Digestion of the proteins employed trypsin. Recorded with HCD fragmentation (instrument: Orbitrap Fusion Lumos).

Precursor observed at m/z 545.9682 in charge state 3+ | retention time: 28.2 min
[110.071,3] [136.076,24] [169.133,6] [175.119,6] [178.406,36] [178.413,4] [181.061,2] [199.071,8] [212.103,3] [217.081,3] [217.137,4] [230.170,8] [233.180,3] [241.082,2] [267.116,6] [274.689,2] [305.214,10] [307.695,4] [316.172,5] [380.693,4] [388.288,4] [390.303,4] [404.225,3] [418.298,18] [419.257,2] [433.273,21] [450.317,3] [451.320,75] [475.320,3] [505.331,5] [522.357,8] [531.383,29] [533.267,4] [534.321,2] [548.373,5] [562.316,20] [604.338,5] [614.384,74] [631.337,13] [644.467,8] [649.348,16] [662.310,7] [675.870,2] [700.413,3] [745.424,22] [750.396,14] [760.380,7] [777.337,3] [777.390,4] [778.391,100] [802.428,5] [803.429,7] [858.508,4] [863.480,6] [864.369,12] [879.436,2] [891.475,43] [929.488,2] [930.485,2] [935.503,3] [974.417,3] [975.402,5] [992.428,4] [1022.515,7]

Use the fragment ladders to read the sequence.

With a charge of 3+, the precursor at m/z 545.9682 amounts to 1634.883 Da as a neutral molecule.

y series, read from the C-terminus, beginning at water plus a proton (19.018):
y1 451.320: +432.302 = K(+304.21)
y2 614.384: +163.064 = Y
y3 745.424: +131.040 = M
y4 858.508: +113.084 = L/I
Step from the final y ion to the whole peptide (MH+): 777.38 = a gap, not read here

b series, N-terminal residue first, counted from a proton (1.007):
b1 433.273: +432.266 = Q with the terminal +304.21
b2 562.316: +129.043 = E
b3 649.348: +87.032 = S
b4 778.391: +129.043 = E
b5 891.475: +113.084 = L/I
b6 1022.515: +131.040 = M
From the last b ion to the whole peptide (MH+ - H2O): 595.36 = a gap consistent with K(+304.21) + Y

Answer: the peptide is (+304.21)-QESELMYK(+304.21), with calculated mass 1634.883 Da. Telling L from I takes more than these masses.

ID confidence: 99%
Interpreted peaks: b4 (778.39), y1 (451.32), y2 (614.38), b5 (891.48), imm(Y) (136.08), y3 (745.42), b1 (433.27), b2 (562.32), b3 (649.35), a4 (750.40), b3-18 (631.34), tag ion (305.21), internal ES-18 (199.07), b6 (1022.52), b4-18 (760.38), a5 (863.48), y2(2+) (307.70), y4 (858.51), internal ES (217.08), a2 (534.32)